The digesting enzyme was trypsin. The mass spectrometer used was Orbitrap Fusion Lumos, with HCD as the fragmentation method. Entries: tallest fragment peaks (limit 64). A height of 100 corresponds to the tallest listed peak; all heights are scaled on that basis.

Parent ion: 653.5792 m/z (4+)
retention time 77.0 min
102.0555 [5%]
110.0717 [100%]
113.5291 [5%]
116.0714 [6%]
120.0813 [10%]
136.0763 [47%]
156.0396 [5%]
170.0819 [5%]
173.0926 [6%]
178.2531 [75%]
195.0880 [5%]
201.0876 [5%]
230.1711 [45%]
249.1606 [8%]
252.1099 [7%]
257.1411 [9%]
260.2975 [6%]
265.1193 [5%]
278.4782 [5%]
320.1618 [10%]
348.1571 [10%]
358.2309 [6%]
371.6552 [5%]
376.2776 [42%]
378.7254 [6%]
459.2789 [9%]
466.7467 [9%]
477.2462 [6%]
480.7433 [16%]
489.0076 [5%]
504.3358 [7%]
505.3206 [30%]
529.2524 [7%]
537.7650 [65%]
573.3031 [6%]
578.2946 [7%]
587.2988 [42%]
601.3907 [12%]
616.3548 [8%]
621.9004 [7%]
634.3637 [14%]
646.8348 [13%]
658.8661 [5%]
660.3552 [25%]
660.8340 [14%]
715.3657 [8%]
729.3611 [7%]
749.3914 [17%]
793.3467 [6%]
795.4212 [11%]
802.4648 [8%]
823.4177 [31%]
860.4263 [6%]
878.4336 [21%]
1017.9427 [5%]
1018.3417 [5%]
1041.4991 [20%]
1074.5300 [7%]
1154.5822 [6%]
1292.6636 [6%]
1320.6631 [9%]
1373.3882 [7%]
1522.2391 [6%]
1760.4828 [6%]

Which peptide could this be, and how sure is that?
[+229.1629]-QTSNYHNVFHLYEDEEK[+229.1629] (99%)

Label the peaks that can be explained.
{"110.0717": "immonium H", "537.7650": "b7++", "136.0763": "immonium Y", "230.1711": "intact tag", "587.2988": "b8++", "376.2776": "y1", "823.4177": "b5", "505.3206": "y2", "660.3552": "b4", "878.4336": "y5", "1041.4991": "y6", "749.3914": "y4", "480.7433": "b6++", "660.8340": "b9++", "634.3637": "y3", "795.4212": "a5", "120.0813": "immonium F", "1320.6631": "b9", "459.2789": "b2", "616.3548": "y3-H2O", "252.1099": "int HN", "1074.5300": "b7", "578.2946": "b8-H2O++", "729.3611": "b10++", "529.2524": "b7-NH3++", "860.4263": "y5-H2O", "1292.6636": "a9", "358.2309": "b1", "1154.5822": "y7", "102.0555": "immonium E"}